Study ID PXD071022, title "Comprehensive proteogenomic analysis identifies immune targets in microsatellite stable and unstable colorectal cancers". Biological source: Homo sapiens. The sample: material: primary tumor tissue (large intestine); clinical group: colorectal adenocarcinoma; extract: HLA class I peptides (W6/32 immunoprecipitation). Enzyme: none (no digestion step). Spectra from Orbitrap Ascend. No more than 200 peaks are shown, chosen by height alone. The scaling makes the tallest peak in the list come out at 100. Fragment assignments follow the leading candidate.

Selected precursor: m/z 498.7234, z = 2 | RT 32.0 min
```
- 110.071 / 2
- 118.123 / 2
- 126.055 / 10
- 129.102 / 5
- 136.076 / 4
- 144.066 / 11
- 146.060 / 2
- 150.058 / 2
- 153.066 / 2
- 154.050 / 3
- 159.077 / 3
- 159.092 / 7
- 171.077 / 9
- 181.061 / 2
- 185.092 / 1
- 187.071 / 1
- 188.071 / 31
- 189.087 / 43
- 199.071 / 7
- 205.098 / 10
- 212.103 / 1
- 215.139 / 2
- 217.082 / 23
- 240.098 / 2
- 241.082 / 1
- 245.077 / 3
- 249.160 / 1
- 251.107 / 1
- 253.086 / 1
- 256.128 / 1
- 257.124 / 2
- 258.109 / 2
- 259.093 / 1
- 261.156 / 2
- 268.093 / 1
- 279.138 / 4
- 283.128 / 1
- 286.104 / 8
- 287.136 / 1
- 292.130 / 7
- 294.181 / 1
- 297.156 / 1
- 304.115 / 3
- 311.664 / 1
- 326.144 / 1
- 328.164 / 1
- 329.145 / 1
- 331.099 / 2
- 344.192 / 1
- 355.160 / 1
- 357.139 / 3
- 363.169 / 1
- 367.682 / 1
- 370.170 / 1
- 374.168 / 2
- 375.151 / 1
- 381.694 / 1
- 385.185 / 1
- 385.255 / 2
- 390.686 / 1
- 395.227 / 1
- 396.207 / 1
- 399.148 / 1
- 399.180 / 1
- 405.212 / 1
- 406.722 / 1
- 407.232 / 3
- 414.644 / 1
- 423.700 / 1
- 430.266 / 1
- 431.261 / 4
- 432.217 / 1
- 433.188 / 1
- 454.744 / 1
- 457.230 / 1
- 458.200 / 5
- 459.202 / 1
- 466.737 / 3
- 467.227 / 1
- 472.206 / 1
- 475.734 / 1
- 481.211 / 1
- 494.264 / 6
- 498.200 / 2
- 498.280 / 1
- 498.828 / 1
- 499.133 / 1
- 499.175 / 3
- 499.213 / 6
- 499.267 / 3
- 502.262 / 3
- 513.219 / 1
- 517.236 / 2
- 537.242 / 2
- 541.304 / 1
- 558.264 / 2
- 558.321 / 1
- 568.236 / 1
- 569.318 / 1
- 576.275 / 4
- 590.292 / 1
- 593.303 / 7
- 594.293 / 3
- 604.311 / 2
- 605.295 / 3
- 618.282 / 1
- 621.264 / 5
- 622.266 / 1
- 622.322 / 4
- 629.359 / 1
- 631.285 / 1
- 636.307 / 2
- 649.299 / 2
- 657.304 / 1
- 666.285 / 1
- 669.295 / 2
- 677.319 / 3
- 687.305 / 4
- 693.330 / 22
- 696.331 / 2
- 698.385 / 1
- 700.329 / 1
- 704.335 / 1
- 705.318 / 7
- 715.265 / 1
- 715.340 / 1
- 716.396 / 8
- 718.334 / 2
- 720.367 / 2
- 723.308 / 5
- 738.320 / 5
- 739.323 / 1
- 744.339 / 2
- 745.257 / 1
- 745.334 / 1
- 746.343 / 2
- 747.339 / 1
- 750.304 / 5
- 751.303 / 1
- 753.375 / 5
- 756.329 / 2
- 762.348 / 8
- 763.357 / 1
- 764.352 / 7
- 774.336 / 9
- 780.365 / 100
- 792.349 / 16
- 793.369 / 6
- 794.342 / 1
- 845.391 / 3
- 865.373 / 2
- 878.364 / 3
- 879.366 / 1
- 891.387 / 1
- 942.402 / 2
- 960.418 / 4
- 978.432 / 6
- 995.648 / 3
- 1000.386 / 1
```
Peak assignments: 205.098 y1 | 292.130 y2 | 636.307 y5 | 693.330 y6 | 780.365 y7 | 390.686 y7^2+ | 217.082 b2 | 304.115 b3 | 517.236 b5 | 618.282 b6 | 705.318 b7 | 792.349 b8 | 762.348 y7-H2O | 199.071 b2-H2O | 286.104 b3-H2O | 687.305 b7-H2O | 774.336 b8-H2O | 189.087 a2 | 590.292 a6 | 677.319 a7 | 764.352 a8 | 159.092 imm. W | 763.357 y7-H2O isotope
Candidate: DTSGRTSSW, near certain
Modified residues: none
Formula: C40H61N13O17
Calculated monoisotopic mass: 995.4308 Da
Mass error: +1.4 ppm
Intensity explained: 48%
Protein: Trinucleotide repeat-containing gene 6C protein (TNRC6C, Q9HCJ0)
Location: 1753-1761
Taxon: Homo sapiens
Order taken from the database: D1-T2